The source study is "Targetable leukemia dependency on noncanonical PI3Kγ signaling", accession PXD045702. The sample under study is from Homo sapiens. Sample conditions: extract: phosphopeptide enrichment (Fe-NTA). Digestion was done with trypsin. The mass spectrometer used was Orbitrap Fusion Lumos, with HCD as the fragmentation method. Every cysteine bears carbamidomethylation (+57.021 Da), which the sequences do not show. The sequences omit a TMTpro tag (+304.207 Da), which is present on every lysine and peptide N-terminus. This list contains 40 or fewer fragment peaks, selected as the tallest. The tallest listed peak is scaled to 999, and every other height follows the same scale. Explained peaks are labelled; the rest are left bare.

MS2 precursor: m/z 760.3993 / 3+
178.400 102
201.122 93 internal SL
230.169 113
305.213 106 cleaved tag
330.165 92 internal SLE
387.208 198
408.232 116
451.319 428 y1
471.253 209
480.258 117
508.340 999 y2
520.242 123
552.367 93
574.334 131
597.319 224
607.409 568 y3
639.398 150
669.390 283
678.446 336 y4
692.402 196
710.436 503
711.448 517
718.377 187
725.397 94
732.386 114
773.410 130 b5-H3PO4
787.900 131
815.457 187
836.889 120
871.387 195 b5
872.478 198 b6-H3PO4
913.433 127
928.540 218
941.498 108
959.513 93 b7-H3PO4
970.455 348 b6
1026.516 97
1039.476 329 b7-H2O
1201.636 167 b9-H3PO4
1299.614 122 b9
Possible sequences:
1. VGS(ph)QDVSLESSQAVGK | confident
Modifications: phosphorylation on S3
Elemental formula: C81[13C]14H162N21[15N]4O36P
Theoretical neutral mass: 2278.1703 Da
Share of listed intensity explained: 49%
Backbone bonds with an ion: 7 of 15
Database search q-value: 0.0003
Protein match: Terminal nucleotidyltransferase 4B (TENT4B, Q8NDF8)
Residues: 482-497
Precursor neutral mass: 2278.176 Da
Residues whose order the peaks leave open: V1-D5, S7-E9, S10-Q12